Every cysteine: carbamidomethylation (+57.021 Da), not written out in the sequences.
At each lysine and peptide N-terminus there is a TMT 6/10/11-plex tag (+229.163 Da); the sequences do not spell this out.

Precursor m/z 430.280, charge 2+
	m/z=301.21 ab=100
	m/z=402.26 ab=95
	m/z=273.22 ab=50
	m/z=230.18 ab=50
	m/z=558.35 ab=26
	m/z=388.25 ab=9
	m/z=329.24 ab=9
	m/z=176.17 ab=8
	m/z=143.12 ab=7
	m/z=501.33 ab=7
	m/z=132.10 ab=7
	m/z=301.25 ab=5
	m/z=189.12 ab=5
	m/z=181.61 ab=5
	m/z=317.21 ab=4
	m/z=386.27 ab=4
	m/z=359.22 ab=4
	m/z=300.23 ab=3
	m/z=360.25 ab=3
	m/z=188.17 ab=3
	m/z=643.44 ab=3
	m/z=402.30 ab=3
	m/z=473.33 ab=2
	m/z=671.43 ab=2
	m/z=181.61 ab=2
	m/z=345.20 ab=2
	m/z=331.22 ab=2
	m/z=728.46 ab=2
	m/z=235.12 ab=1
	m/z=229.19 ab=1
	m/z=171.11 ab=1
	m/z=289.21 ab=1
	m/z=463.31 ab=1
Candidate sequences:
1. SAIGLGL - firm
Modified residues: only the fixed ones | Molecular formula: C36[13C]4H71N8[15N]O11 | Explained intensity: 17% | Bond coverage: 6 of 6 | Organism: Escherichia coli | Peptide ends: one end was not made by the enzyme | Order taken from the database: none
Matched peaks: [(132.10, "y1"), (171.11, "y2-H2O"), (189.12, "y2"), (289.21, "a1"), (317.21, "b1"), (360.25, "a2"), (388.25, "b2"), (473.33, "a3"), (501.33, "b3"), (558.35, "b4"), (643.44, "a5"), (671.43, "b5"), (728.46, "b6")]

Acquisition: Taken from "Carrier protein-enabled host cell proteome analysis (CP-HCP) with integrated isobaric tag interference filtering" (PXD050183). The material is from Escherichia coli. The sample: strain: DH5-alpha; material: cell lysate digest; medium: LB broth. Digested with trypsin. Recorded with HCD fragmentation (instrument: Orbitrap Fusion).